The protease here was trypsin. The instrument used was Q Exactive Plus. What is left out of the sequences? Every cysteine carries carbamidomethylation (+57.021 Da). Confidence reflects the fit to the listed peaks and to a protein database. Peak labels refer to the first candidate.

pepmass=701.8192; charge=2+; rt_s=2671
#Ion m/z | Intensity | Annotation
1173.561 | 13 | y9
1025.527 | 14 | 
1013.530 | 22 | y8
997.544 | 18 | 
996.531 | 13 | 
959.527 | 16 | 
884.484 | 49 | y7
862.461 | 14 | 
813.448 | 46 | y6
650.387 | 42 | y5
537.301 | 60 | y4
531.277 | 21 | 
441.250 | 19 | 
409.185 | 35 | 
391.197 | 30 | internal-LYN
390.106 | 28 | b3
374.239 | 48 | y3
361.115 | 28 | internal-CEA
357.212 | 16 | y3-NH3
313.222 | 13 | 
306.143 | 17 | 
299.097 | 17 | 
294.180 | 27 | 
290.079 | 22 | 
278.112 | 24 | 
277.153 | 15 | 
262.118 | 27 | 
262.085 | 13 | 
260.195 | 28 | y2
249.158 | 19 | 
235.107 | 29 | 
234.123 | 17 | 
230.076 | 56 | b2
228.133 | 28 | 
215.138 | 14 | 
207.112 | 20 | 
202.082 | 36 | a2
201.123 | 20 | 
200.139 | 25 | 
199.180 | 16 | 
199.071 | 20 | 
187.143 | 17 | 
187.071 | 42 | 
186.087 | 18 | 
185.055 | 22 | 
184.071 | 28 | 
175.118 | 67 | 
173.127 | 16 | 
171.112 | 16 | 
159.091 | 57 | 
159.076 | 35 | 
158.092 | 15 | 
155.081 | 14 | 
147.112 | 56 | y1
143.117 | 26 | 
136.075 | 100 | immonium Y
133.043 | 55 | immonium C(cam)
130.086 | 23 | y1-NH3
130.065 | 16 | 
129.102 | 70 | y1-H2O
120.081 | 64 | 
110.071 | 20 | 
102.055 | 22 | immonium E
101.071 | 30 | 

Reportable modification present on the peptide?
No, none.

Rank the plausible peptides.
NDCEAYLYNLK
Certainty: confident

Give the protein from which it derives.
Heat shock protein 70 (PTTT1_LOCUS41370, A0A8J9TUV8), residues 171 to 181.

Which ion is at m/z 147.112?
That peak, m/z 147.112, is y1: the last residue (K), charge 1+.